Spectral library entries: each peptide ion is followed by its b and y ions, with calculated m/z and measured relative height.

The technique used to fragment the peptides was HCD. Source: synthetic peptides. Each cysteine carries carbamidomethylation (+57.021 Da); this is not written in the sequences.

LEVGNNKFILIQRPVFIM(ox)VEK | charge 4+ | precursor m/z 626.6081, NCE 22
147.113[7] [y1]
243.134[389] [b2]
342.202[46] [b3]
378.206[18] [b7++]
451.740[45] [b8++]
459.264[17] [y11+++]
496.958[16] [y12+++]
508.282[62] [b9++]
509.300[9] [b13+++]
534.653[17] [y13+++]
564.824[32] [b10++]
583.676[10] [y14+++]
631.850[85] [y10++]
688.392[153] [y11++]
702.403[16] [y17+++]
710.403[37] [b18+++]
721.410[255] [y18+++]
744.934[257] [y12++]
754.433[1000] [y19+++]
797.447[191] [y20+++]
801.476[83] [y13++]
875.010[33] [y14++]
902.473[41] [b8]
1015.557[18] [b9]

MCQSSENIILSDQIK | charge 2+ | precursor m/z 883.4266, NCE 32
147.113[113] [y1]
260.197[131] [y2]
292.078[868] [b2]
388.255[157] [y3]
420.137[269] [b3]
503.282[295] [y4]
507.169[141] [b4]
590.314[823] [y5]
594.201[24] [b5]
703.398[1000] [y6]
723.244[43] [b6]
816.483[919] [y7]
817.906[19] [y14++]
837.287[91] [b7]
929.567[238] [y8]
950.371[165] [b8]
1043.609[353] [y9]
1063.455[44] [b9]
1172.652[270] [y10]
1176.539[23] [b10]
1259.684[392] [y11]
1346.716[623] [y12]
1474.775[247] [y13]
1634.805[33] [y14]

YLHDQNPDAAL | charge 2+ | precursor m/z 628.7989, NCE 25
132.102[191] [y1]
203.139[395] [y2]
274.176[43] [y3]
386.175[15] [b6++]
389.203[6] [y4]
414.214[24] [b3]
434.701[21] [b7++]
486.256[158] [y5]
492.215[594] [b8++]
527.733[1000] [b9++]
529.241[22] [b4]
563.252[541] [b10++]
600.299[13] [y6]
657.299[52] [b5]
771.342[332] [b6]
843.384[10] [y8]
868.395[18] [b7]
980.443[8] [y9]
983.422[189] [b8]
1054.459[512] [b9]
1125.496[235] [b10]

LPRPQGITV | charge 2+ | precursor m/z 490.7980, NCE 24
118.086[114] [y1]
211.144[14] [b2]
219.134[835] [y2]
325.193[51] [b6++]
332.218[13] [y3]
367.245[50] [b3]
381.735[164] [b7++]
389.239[12] [y4]
432.259[609] [b8++]
434.256[117] [y8++]
592.357[65] [b5]
614.351[47] [y6]
649.378[193] [b6]
762.462[1000] [b7]
770.452[43] [y7]
863.510[215] [b8]
867.505[69] [y8]

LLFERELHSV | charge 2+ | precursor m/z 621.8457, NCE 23
118.086[13] [y1]
205.118[145] [y2]
227.175[107] [b2]
342.177[170] [y3]
455.261[78] [y4]
503.286[16] [b4]
508.762[162] [y8++]
519.790[1000] [b8++]
563.306[669] [b9++]
565.304[93] [y9++]
740.405[45] [y6]
788.430[137] [b6]
869.448[58] [y7]
901.514[360] [b7]
1016.516[230] [y8]
1038.573[148] [b8]

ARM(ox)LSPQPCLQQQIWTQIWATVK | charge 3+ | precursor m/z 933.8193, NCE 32
147.113[97] [y1]
347.229[162] [y3]
418.266[138] [y4]
488.265[106] [b4]
529.250[113] [b9++]
575.297[413] [b5]
604.345[265] [y5]
713.850[173] [b12++]
717.429[143] [y6]
777.879[164] [b13++]
800.408[1000] [b7]
834.421[118] [b14++]
845.488[90] [y7]
946.536[355] [y8]
1057.492[167] [b9]
1132.615[569] [y9]
1170.576[141] [b10]
1245.699[194] [y10]
1298.634[92] [b11]
1373.758[149] [y11]
1501.816[110] [y12]

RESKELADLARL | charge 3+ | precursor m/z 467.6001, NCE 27
132.102[35] [y1]
286.151[61] [b2]
288.203[19] [y2]
315.664[243] [b5++]
359.240[241] [y3]
372.206[570] [b6++]
373.183[63] [b3]
386.240[38] [y7++]
407.725[261] [b7++]
465.238[282] [b8++]
472.324[404] [y4]
501.278[283] [b4]
521.780[62] [b9++]
587.351[939] [y5]
630.321[337] [b5]
658.388[1000] [y6]
743.405[31] [b6]
771.472[269] [y7]
900.515[57] [y8]

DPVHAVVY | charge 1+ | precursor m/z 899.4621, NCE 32
213.087[45] [b2]
281.150[26] [y2]
312.155[92] [b3]
449.214[475] [b4]
520.251[1000] [b5]
588.314[226] [y5]
619.320[696] [b6]
718.388[273] [b7]
784.435[63] [y7]

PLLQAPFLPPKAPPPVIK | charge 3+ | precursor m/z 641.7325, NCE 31
147.113[239] [y1]
211.144[749] [b2]
260.197[174] [y2]
324.228[199] [b3]
325.715[20] [y6++]
361.234[40] [y7++]
425.281[18] [y8++]
452.287[175] [b4]
456.318[26] [y4]
473.808[70] [y9++]
522.334[1000] [y10++]
523.324[344] [b5]
553.371[61] [y5]
578.876[46] [y11++]
637.387[133] [b12++]
650.424[428] [y6]
685.913[21] [b13++]
700.937[513] [y13++]
721.461[137] [y7]
736.455[335] [y14++]
767.445[222] [b7]
800.485[267] [y15++]
832.500[62] [b16++]
849.556[29] [y8]
857.027[502] [y16++]
880.529[238] [b8]
913.569[107] [y17++]
946.608[185] [y9]
1043.661[456] [y10]
1273.767[26] [b12]
1400.866[55] [y13]

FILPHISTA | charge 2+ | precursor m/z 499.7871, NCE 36
191.103[256] [y2]
261.160[983] [b2]
278.135[45] [y3]
304.681[12] [b5++]
374.244[27] [b3]
391.219[49] [y4]
528.278[911] [y5]
608.355[98] [b5]
625.330[1000] [y6]
738.414[547] [y7]
808.472[14] [b7]
851.499[38] [y8]

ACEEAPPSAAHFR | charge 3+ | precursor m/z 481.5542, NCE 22
175.119[10] [y1]
232.075[382] [b2]
265.645[5] [y4++]
301.164[8] [y5++]
322.187[15] [y2]
361.118[80] [b3]
393.206[39] [y7++]
441.733[1000] [y8++]
459.246[29] [y3]
477.251[285] [y9++]
490.160[57] [b4]
530.283[37] [y4]
541.773[166] [y10++]
561.197[65] [b5]
601.320[26] [y5]
606.294[640] [y11++]
658.250[9] [b6]
686.309[15] [y12++]
688.353[39] [y6]
785.405[121] [y7]
882.458[73] [y8]
953.495[15] [y9]

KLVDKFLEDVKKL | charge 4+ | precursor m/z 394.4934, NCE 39
132.102[120] [y1]
194.650[12] [y3++]
242.186[121] [b2]
244.184[660] [y4++]
260.197[1000] [y2]
301.697[15] [y5++]
341.255[112] [b3]
366.219[14] [y6++]
366.226[14] [b6++]
388.292[934] [y3]
422.761[55] [y7++]
422.768[55] [b7++]
439.259[145] [b11+++]
456.282[173] [b4]
487.360[111] [y4]
584.377[50] [b5]
602.387[85] [y5]
731.430[169] [y6]
731.445[169] [b6]
844.514[49] [y7]
844.529[49] [b7]
991.582[15] [y8]

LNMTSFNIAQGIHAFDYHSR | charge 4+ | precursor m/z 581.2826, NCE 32
175.119[57] [y1]
200.109[65] [y3++]
228.134[637] [b2]
262.151[67] [y2]
281.640[110] [y4++]
359.175[75] [b3]
399.210[83] [y3]
401.528[10] [y10+++]
444.214[32] [y11+++]
448.206[8] [y7++]
460.222[40] [b4]
467.893[40] [y12+++]
516.736[268] [y8++]
547.254[37] [b5]
562.273[221] [y4]
573.278[63] [y9++]
601.789[258] [y10++]
665.818[178] [y11++]
677.300[111] [y5]
694.323[42] [b6]
701.337[1000] [y12++]
757.879[307] [y13++]
808.366[84] [b7]
814.900[300] [y14++]
824.369[187] [y6]
888.434[122] [y15++]
895.406[282] [y7]
921.450[23] [b8]
931.950[142] [y16++]
982.474[93] [y17++]
1032.465[227] [y8]
1145.549[13] [y9]
1202.570[85] [y10]
1330.629[14] [y11]
1401.666[10] [y12]